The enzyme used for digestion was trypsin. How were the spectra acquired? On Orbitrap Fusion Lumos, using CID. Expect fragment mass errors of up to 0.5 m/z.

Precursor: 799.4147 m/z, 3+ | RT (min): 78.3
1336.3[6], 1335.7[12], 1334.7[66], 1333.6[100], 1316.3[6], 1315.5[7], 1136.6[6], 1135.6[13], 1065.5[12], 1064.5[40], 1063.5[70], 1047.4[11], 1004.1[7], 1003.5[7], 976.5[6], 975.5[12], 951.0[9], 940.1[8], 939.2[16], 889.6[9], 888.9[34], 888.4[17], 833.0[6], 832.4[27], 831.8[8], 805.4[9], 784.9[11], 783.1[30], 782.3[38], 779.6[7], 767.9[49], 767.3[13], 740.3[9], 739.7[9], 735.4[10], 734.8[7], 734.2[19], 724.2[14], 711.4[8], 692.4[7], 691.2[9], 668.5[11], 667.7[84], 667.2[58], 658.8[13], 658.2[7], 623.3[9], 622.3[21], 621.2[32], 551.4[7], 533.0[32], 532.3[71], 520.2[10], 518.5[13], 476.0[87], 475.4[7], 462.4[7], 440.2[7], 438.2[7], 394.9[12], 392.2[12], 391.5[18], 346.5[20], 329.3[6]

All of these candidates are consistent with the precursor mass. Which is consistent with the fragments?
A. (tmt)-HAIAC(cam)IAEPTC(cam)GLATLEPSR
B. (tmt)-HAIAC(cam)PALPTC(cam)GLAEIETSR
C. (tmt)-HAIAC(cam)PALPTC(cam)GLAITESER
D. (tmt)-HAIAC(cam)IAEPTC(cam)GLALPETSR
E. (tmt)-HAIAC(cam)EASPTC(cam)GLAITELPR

(tmt)-HAIAC(cam)PALPTC(cam)GLAITESER, candidate C.

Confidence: confident, 99%
Interpreted peaks: y4 = 520.2, y5 = 621.2, y6 = 734.2, y7 = 805.4, y9 = 975.5, y10 = 1135.6, y12 = 1333.6, y12^2 = 667.7, y13^2 = 724.2, b2 = 438.2, b3 = 551.4, b5 = 782.3, b5^2 = 391.5, b6^2 = 440.2, b7^2 = 476.0, b8 = 1063.5, b8^2 = 532.3, b11^2 = 711.4, b12^2 = 740.3, b14^2 = 832.4, b15^2 = 888.9, b16^2 = 939.2, b17^2 = 1003.5, b18^2 = 1047.4, y12-H2O^2 = 658.2, y9 M+1 = 976.5, b8 M+1 = 1064.5, y10 M+1 = 1136.6, y12 M+1 = 1334.7